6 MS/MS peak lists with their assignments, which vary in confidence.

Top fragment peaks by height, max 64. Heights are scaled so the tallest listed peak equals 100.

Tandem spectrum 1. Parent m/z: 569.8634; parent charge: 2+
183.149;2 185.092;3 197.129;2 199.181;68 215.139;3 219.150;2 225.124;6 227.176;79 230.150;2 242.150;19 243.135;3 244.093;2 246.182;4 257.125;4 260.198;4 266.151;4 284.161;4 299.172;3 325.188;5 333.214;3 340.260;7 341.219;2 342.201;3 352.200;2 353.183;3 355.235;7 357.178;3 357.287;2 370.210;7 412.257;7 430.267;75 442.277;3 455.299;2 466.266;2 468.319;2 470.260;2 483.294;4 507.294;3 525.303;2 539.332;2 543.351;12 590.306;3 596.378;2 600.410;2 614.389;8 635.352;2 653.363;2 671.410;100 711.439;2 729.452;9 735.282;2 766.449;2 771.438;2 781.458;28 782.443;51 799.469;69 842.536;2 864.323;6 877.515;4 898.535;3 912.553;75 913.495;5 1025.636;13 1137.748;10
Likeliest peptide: ILIQGALPSVK
Conf.: 99%
Lower-ranked matches: none in contention
Modified residues: none
Chemical formula: C53H95N13O14
Intensity explained: 84%
Cleavages seen: 9 of 10
Order not fixed by the main ion series: V10-K11
Labelled peaks:
m/z 246.182: y2
m/z 333.214: y3
m/z 430.267: y4
m/z 543.351: y5
m/z 614.389: y6
m/z 671.410: y7
m/z 799.469: y8
m/z 912.553: y9
m/z 1025.636: y10
m/z 227.176: b2
m/z 340.260: b3
m/z 468.319: b4
m/z 596.378: b6
m/z 412.257: y4-H2O
m/z 781.458: y8-H2O
m/z 782.443: y8-NH3
m/z 199.181: a2
m/z 185.092: internal PS
m/z 242.150: internal IQ
m/z 257.125: internal QGA
m/z 266.151: internal PSV-H2O
m/z 284.161: internal PSV
m/z 299.172: internal IQG
m/z 355.235: internal LIQ
m/z 370.210: internal IQGA

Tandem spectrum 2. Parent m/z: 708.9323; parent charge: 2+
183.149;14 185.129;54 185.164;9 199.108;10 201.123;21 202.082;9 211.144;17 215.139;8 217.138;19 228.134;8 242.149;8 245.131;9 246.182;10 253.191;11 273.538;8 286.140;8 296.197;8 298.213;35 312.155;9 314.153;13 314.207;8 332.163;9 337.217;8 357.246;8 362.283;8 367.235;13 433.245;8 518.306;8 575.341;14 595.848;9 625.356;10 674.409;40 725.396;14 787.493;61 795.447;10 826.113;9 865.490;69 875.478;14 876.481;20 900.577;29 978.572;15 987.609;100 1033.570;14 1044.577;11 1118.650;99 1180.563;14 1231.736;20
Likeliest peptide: LAIMSLIVETVVK isolated at M+1
Conf.: 99%
Lower-ranked matches: none in contention
Modified residues: none
Chemical formula: C65H118N14O18S
Intensity explained: 59%
Cleavages seen: 8 of 12
Order not fixed by the main ion series: L1-A2, E9-V11, V12-K13
Labelled peaks:
m/z 246.182: y2
m/z 575.341: y5
m/z 674.409: y6
m/z 787.493: y7
m/z 900.577: y8
m/z 987.609: y9
m/z 1118.650: y10
m/z 1231.736: y11
m/z 185.129: b2
m/z 298.213: b3
m/z 201.123: internal SL
m/z 217.138: internal IM-CO
m/z 245.131: internal IM
m/z 296.197: internal SLI-H2O
m/z 314.153: internal IMS-H2O
m/z 314.207: internal SLI
m/z 332.163: internal IMS

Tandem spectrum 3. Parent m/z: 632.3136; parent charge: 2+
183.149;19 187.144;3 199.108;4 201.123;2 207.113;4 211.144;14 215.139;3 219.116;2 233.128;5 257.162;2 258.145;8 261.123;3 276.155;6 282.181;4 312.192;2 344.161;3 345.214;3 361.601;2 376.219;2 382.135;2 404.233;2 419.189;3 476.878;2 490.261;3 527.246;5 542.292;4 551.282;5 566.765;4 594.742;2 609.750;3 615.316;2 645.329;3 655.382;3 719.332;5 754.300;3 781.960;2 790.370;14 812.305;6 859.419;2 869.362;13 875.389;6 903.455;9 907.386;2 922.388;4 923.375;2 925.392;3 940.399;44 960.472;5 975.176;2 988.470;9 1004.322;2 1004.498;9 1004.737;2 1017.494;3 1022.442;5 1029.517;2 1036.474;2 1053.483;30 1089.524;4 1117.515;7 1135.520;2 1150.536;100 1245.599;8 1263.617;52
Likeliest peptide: IPIAGQEQEEK with a sodium ion in place of a proton (+21.982 Da) (unlocalised)
Conf.: 90%
Lower-ranked matches: none in contention
Labelled peaks:
m/z 276.155: y2
m/z 869.362: y7
m/z 940.399: y8
m/z 1053.483: y9
m/z 527.246: y9++
m/z 1150.536: y10
m/z 211.144: b2
m/z 988.470: b9
m/z 1117.515: b10
m/z 258.145: y2-H2O
m/z 922.388: y8-H2O
m/z 923.375: y8-NH3
m/z 566.765: y10-H2O++
m/z 183.149: a2
m/z 960.472: a9
m/z 1089.524: a10
m/z 1263.617: parent
m/z 282.181: internal PIA

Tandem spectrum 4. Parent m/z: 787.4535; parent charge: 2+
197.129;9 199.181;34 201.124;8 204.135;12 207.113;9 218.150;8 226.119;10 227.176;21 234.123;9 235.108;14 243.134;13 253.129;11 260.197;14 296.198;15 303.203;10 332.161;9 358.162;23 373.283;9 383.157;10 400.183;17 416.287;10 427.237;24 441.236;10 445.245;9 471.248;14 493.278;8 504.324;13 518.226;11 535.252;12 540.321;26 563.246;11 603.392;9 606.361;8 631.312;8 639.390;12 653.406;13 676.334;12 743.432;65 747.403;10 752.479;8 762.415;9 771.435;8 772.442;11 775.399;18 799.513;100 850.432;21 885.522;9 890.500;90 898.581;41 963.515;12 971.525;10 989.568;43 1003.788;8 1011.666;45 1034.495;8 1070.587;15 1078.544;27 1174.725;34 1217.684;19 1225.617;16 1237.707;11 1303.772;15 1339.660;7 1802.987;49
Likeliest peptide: [+27.9949]-KNEYLVPVVMILK
Conf.: 80%
Lower-ranked matches: none in contention
Labelled peaks:
m/z 260.197: y2
m/z 373.283: y3
m/z 504.324: y4
m/z 603.392: y5
m/z 799.513: y7
m/z 898.581: y8
m/z 1011.666: y9
m/z 1174.725: y10
m/z 1303.772: y11
m/z 400.183: b3
m/z 563.246: b4
m/z 676.334: b5
m/z 775.399: b6
m/z 971.525: b8
m/z 1070.587: b9
m/z 253.129: b2-H2O
m/z 383.157: b3-NH3
m/z 535.252: a4
m/z 747.403: a6
m/z 296.198: internal VPV
m/z 427.237: internal PVVM
m/z 540.321: internal PVVMI
m/z 653.406: internal PVVMIL

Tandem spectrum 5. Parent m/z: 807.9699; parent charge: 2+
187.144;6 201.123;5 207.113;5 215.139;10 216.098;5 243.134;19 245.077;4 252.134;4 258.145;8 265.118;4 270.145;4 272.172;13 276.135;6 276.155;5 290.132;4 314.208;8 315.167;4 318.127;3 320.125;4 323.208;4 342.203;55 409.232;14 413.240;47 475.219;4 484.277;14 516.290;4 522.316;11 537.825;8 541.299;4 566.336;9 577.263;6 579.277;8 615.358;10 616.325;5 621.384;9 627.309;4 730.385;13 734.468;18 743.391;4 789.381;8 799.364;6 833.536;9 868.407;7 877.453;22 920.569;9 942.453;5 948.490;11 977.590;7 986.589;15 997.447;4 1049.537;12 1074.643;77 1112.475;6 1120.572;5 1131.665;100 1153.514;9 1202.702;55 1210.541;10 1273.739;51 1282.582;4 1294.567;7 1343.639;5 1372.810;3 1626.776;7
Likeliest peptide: [+27.9949]-TIVAAGPGSVLVIHPR
Conf.: 90%
Lower-ranked matches: none in contention
Modified residues: formylation on the N-terminus
Chemical formula: C73H123N21O20
Intensity explained: 67%
Cleavages seen: 13 of 15
Order not fixed by the main ion series: T1-I2, P15-R16
Labelled peaks:
m/z 272.172: y2
m/z 409.232: y3
m/z 522.316: y4
m/z 621.384: y5
m/z 734.468: y6
m/z 833.536: y7
m/z 920.569: y8
m/z 977.590: y9
m/z 1074.643: y10
m/z 537.825: y10++
m/z 1131.665: y11
m/z 566.336: y11++
m/z 1202.702: y12
m/z 1273.739: y13
m/z 1372.810: y14
m/z 243.134: b2
m/z 342.203: b3
m/z 413.240: b4
m/z 484.277: b5
m/z 541.299: b6
m/z 215.139: a2
m/z 314.208: a3

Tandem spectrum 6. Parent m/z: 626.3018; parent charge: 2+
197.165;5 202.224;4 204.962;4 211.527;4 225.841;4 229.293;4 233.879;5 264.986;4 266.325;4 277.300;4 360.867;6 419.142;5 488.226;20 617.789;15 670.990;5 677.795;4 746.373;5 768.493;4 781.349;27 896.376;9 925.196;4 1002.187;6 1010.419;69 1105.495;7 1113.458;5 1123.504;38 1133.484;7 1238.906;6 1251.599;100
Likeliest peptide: KLNDSSTW[+15.9949]ER
Conf.: 70%
Lower-ranked matches: none in contention
Labelled peaks:
m/z 781.349: y6
m/z 896.376: y7
m/z 1010.419: y8
m/z 1123.504: y9
m/z 746.373: b7
m/z 488.226: y3-H2O
m/z 1105.495: y9-H2O
m/z 617.789: parent-NH3++
m/z 1251.599: parent

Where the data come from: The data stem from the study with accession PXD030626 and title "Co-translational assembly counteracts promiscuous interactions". In terms of species, the sample is from Saccharomyces cerevisiae. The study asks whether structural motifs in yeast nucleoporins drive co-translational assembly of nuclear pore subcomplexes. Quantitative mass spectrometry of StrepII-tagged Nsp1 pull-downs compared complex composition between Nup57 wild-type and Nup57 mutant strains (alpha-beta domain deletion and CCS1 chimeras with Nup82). Proteins were proteolysed with trypsin. Spectra were acquired on Orbitrap Fusion Lumos. Fragments with a clear isotope pattern were recalculated as singly charged ions.